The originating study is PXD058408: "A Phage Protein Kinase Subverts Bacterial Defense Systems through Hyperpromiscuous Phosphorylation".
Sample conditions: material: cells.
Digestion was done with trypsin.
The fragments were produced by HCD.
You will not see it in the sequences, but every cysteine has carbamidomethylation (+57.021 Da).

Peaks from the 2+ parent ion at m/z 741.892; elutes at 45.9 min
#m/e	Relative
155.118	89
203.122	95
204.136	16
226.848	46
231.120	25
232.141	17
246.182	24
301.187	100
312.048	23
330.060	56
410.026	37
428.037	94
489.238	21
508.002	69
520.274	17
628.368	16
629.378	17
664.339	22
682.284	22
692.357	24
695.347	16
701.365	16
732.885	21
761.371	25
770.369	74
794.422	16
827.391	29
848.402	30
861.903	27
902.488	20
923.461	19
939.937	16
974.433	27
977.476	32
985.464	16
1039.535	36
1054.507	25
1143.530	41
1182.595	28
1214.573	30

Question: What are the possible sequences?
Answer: VGSTVHNVEMKPGK [99%]

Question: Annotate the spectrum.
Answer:
| m/z | ion |
|---|---|
| 204.136 | y2 |
| 301.187 | y3 |
| 520.274 | y9++ |
| 692.357 | y13++ |
| 695.347 | b7 |
| 732.885 | precursor-H2O++ |
| 794.422 | b8 |
| 902.488 | y8 |
| 923.461 | b9 |
| 1039.535 | y9 |
| 1054.507 | b10 |
| 1182.595 | b11 |

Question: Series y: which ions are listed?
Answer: y2, y3, y8, y9 and y13.

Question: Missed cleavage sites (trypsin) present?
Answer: Zero.

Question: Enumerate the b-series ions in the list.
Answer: b7, b8, b9, b10 and b11.

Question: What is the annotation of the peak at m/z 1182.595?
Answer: That peak, m/z 1182.595, is b11: the first 11 residues (VGSTVHNVEMK), charge 1+.